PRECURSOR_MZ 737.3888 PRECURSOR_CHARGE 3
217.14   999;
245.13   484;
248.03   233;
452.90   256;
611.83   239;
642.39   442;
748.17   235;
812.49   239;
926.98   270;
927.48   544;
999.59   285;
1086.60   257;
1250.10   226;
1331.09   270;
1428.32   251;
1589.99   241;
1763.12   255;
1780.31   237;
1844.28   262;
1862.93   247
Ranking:
1. MLISSEDVLHSWAVPS[Formyl]LGLK (35%)
Observed mass: 2209.145 Da
Peak annotations:
217.14,a2
927.48,y17 2+ isotope
245.13,b2
642.39,y6
926.98,y17 2+
611.83,y11 2+
812.49,y8

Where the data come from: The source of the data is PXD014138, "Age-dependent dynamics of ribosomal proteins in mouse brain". The analysed material came from Mus musculus. Recorded for this sample: strain: CD-1 IGS. The protease used was trypsin. Instrument of acquisition: Orbitrap Fusion.